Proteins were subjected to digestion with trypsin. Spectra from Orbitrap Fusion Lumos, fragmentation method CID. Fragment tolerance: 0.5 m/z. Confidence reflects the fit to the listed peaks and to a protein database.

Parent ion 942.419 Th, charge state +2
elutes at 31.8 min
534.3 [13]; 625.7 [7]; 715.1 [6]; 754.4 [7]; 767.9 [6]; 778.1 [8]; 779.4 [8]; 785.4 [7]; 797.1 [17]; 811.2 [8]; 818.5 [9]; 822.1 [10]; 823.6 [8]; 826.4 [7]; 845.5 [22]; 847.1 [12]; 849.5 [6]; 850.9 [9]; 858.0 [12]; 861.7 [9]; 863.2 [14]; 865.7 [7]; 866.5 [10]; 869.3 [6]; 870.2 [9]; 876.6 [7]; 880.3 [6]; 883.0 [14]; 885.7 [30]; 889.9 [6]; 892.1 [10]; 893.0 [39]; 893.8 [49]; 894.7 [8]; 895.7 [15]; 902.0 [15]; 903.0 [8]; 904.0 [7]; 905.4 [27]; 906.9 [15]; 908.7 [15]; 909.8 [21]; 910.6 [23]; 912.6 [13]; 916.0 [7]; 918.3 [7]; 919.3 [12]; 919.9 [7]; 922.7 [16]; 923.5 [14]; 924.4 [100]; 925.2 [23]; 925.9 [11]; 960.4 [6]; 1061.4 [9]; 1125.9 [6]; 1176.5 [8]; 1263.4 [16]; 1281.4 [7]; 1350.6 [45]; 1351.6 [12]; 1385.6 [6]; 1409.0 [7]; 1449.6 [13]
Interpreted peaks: 845.5 = y7 | 1061.4 = y9 | 1176.5 = y10 | 1263.4 = y11 | 1350.6 = y12 | 906.9 = y16++ | 534.3 = b5 | 910.6 = b9 | 1449.6 = y13 or b14-H2O | 1351.6 = y12 iso1
First choice: AM[Dioxidation]SLVSSDSEGEQNELR
Reliability: good, 85%
PTMs: dioxidation on M2 | Share of listed intensity explained: 20% | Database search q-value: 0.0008 | Source protein: Inositol 1,4,5-trisphosphate-gated calcium channel ITPR1 (ITPR1, Q14643) | Protein positions: 2688-2704 | Organism: Homo sapiens | Stretches of unproven order: M2-V5, G11-R17